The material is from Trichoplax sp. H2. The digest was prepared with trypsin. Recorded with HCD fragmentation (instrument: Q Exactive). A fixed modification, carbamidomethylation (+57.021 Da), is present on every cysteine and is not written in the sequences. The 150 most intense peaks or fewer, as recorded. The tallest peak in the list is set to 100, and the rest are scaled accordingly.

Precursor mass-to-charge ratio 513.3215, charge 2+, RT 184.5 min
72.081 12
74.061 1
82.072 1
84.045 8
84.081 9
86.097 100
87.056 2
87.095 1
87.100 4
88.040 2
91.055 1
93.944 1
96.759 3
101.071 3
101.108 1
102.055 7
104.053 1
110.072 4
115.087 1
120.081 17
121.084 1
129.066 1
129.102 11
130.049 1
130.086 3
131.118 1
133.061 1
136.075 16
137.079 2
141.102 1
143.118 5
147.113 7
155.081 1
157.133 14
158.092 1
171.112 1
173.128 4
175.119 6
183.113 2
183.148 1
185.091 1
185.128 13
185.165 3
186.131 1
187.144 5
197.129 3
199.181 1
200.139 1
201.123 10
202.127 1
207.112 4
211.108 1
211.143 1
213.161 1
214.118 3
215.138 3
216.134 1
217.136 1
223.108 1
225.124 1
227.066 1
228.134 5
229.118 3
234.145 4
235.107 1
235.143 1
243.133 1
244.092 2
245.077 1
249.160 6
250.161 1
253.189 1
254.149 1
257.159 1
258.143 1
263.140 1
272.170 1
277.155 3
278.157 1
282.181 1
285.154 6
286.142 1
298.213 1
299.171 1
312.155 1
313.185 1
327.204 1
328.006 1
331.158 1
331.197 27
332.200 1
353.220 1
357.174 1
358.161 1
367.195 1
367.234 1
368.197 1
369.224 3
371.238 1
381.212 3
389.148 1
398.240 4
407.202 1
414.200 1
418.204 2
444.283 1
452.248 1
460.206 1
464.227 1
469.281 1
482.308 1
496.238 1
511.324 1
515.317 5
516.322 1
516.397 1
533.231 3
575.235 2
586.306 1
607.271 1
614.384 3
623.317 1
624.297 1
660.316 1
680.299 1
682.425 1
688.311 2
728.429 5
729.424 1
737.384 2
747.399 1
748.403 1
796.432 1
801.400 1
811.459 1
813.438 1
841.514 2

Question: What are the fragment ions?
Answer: 147.113 -> y1; 234.145 -> y2; 331.197 -> y3; 444.283 -> y4; 515.317 -> y5; 614.384 -> y6; 728.429 -> y7; 841.514 -> y8; 185.128 -> b2; 298.213 -> b3; 511.324 -> b5; 129.102 -> y1-H2O; 130.086 -> y1-NH3; 216.134 -> y2-H2O; 313.185 -> y3-H2O; 249.160 -> y5-H2O++; 157.133 -> a2; 143.118 -> int VA-CO; 171.112 -> int VA; 183.148 -> int IP-CO; 185.091 -> int PS; 200.139 -> int IN-CO; 211.143 -> int IP; 214.118 -> int NV; 228.134 -> int IN; 282.181 -> int AIP; 285.154 -> int NVA; 299.171 -> int AIN; 327.204 -> int INV; 398.240 -> int AINV; 72.081 -> imm. V; 84.081 -> imm. K-NH3; 86.097 -> imm. L/I; 87.056 -> imm. N; 101.108 -> imm. K; 87.100 -> imm. L/I 13C; 186.131 -> b2 13C; 332.200 -> y3 13C; 516.322 -> y5 13C

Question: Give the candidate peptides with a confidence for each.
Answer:
1) LAINVAIPSK, high, 99%
Another precursor seems to contribute: KSEDDLLLQDFSK/3 at m/z 513.26, with 381.212 -> y3; 460.206 -> b4; 496.238 -> y4; 624.297 -> y5; 688.311 -> b6; 737.384 -> y6; 801.400 -> b7